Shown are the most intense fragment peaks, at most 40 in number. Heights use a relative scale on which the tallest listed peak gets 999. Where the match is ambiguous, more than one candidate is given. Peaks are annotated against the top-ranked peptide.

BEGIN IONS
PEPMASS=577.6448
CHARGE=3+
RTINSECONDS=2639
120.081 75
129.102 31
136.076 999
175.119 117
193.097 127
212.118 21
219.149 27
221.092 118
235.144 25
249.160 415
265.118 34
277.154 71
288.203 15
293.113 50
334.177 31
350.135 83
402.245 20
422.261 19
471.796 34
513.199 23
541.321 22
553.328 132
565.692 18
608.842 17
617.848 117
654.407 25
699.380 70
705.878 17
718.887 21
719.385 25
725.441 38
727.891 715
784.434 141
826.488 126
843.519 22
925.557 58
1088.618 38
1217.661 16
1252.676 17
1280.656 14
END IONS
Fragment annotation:
175.119 y1 +R
288.203 y2 +L
402.245 y3 +N
843.519 y7
422.261 y7²⁺
471.796 y8²⁺ +V
553.328 y9²⁺ +Y
617.848 y10²⁺ +E
699.380 y11²⁺ +Y
727.891 y12²⁺ +G
784.434 y13²⁺ +L
277.154 b2 +YL
334.177 b3 +G
541.321 y4-NH3
654.407 y5-NH3
725.441 y6-NH3
826.488 y7-NH3
925.557 y8-NH3
1088.618 y9-NH3
1217.661 y10-NH3
608.842 y10-H2O²⁺
718.887 y12-H2O²⁺
249.160 a2
193.097 internal GY-CO
221.092 internal GY
265.118 internal YE-CO
293.113 internal YE
350.135 internal GYE
513.199 internal GYEY
136.076 imm. Y
719.385 y12-H2O²⁺ 13C
Sequences that fit:
#1 YLGYEYVTAIRNLR (prob. 99%)
Chemical formula: C80H123N21O22 | Mass error: -1.5 ppm | Share of listed intensity explained: 94% | Cleavages seen: 10 of 13 | Species: Homo sapiens

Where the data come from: The sample analysed here came from Homo sapiens. Recorded for this sample: strain: primary adipose-derived stem cells; medium: StemPro E8 serum- and albumin-free medium; time: 24 h preconditioning; method: nanoUPLC C18 reversed phase, Q Exactive Plus, positive mode, label-free. Fragmentation used: HCD.